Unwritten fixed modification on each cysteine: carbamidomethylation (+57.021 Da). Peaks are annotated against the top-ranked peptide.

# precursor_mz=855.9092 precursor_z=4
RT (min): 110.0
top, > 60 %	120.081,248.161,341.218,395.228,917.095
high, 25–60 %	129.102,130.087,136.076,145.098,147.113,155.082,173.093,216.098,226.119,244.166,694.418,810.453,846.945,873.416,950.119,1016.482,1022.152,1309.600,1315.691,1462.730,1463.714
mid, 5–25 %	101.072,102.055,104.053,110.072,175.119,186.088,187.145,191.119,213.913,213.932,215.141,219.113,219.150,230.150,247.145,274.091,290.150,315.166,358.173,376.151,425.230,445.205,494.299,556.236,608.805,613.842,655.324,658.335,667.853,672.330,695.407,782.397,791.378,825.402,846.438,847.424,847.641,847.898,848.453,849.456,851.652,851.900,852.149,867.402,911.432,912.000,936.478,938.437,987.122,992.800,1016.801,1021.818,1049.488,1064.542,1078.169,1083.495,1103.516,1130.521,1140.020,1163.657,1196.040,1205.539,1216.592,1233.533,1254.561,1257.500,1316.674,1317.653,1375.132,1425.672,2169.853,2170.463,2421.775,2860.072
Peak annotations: {"147.113": "y1", "244.166": "y2", "341.218": "y3", "849.456": "y8", "425.230": "y8(2+)", "936.478": "y9", "1064.542": "y10", "825.402": "y23(3+)", "1309.600": "y25(2+)", "873.416": "y25(3+)", "1375.132": "y26(2+)", "917.095": "y26(3+)", "950.119": "y27(3+)", "992.800": "y28(3+)", "1021.818": "y29(3+)", "1083.495": "y31(3+)", "173.093": "b2", "358.173": "b4", "445.205": "b5", "672.330": "b7", "129.102": "y1-H2O", "130.087": "y1-NH3", "155.082": "b2-H2O", "226.119": "b3-H2O", "556.236": "b6-NH3", "145.098": "a2", "851.652": "precursor-NH3(4+)", "216.098": "int. GSA", "315.166": "int. SQV", "101.072": "Imm-Q", "102.055": "Imm-E", "104.053": "Imm-M", "110.072": "Imm-H", "136.076": "Imm-Y", "851.900": "precursor-NH3(4+) 13C", "852.149": "precursor-NH3(4+) 13C2", "1022.152": "y29(3+) 13C"}
Best match: ATANSQVMGSANSTLRAEDMYSAQSHQAATPPK (90%)
Calculated monoisotopic mass: 3419.5834 Da | Matched intensity: 49% | Backbone bonds with an ion: 13 of 32 | Taxon: Homo sapiens | Observed mass: 3419.608 Da

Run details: The origin of the sample is Homo sapiens. Conditions of this sample: material: cell line; strain: IGROV1. The enzyme used for digestion was trypsin. The fragmentation method was HCD.